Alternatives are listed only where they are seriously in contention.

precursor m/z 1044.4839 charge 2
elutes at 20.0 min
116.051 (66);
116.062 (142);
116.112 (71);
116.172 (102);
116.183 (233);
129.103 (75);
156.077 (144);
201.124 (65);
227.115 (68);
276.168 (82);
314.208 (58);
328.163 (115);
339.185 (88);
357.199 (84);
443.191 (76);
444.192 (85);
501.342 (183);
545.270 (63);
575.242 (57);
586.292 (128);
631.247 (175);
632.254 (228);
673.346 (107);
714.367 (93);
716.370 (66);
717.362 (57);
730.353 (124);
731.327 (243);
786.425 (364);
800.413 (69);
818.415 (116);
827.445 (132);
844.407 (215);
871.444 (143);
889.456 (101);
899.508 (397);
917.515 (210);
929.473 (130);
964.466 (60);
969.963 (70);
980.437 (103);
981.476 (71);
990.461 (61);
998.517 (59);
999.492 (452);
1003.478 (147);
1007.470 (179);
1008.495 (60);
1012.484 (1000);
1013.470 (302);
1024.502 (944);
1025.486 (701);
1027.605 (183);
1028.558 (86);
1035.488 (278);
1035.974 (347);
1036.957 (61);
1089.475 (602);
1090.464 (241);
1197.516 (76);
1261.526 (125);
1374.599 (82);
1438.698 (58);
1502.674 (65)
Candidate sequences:
1. KPMTQGALGDPNYYM(+15.99)ETR (0.90)
Elemental formula: C89H138N24O30S2 | Theoretical neutral mass: 2086.9452 Da | Backbone bonds with an ion: 7 of 17 | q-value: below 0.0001 | Source protein: Pyruvate synthase subunit PorA (porA, Q6LX47) | Taxon: Methanococcus maripaludis | Precursor neutral mass: 2086.953 Da | Stretches of unproven order: P2-M3, T4-Q5, G6-A7, G9-D10, P11-E16, T17-R18
Peak assignments:
116.051 (66) <unassigned>;
116.062 (142) <unassigned>;
116.112 (71) <unassigned>;
116.172 (102) <unassigned>;
116.183 (233) <unassigned>;
129.103 (75) <unassigned>;
156.077 (144) <unassigned>;
201.124 (65) <unassigned>;
227.115 (68) <unassigned>;
276.168 (82) <y2>;
314.208 (58) <unassigned>;
328.163 (115) <unassigned>;
339.185 (88) <b3-H2O>;
357.199 (84) <b3>;
443.191 (76) <unassigned>;
444.192 (85) <unassigned>;
501.342 (183) <unassigned>;
545.270 (63) <unassigned>;
575.242 (57) <unassigned>;
586.292 (128) <b5>;
631.247 (175) <unassigned>;
632.254 (228) <unassigned>;
673.346 (107) <unassigned>;
714.367 (93) <b7>;
716.370 (66) <unassigned>;
717.362 (57) <unassigned>;
730.353 (124) <unassigned>;
731.327 (243) <unassigned>;
786.425 (364) <unassigned>;
800.413 (69) <unassigned>;
818.415 (116) <unassigned>;
827.445 (132) <b8>;
844.407 (215) <unassigned>;
871.444 (143) <unassigned>;
889.456 (101) <unassigned>;
899.508 (397) <unassigned>;
917.515 (210) <unassigned>;
929.473 (130) <unassigned>;
964.466 (60) <unassigned>;
969.963 (70) <unassigned>;
980.437 (103) <y17^2>;
981.476 (71) <b10-H2O>;
990.461 (61) <unassigned>;
998.517 (59) <unassigned>;
999.492 (452) <b10>;
1003.478 (147) <unassigned>;
1007.470 (179) <unassigned>;
1008.495 (60) <unassigned>;
1012.484 (1000) <parent-CH4SO^2>;
1013.470 (302) <unassigned>;
1024.502 (944) <unassigned>;
1025.486 (701) <unassigned>;
1027.605 (183) <unassigned>;
1028.558 (86) <unassigned>;
1035.488 (278) <parent-H2O^2>;
1035.974 (347) <parent-NH3^2>;
1036.957 (61) <unassigned>;
1089.475 (602) <y8>;
1090.464 (241) <unassigned>;
1197.516 (76) <y10-CH4SO>;
1261.526 (125) <y10>;
1374.599 (82) <y11>;
1438.698 (58) <unassigned>;
1502.674 (65) <y13>

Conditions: Species in the dataset: Nitratidesulfovibrio vulgaris str. Hildenborough and Methanococcus maripaludis S2. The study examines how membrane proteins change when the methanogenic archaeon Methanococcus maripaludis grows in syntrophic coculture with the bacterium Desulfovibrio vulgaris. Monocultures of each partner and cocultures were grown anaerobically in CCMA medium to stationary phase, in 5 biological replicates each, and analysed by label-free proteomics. Enzyme used for proteolysis: trypsin. Data were collected with HCD fragmentation on Orbitrap Exploris 480.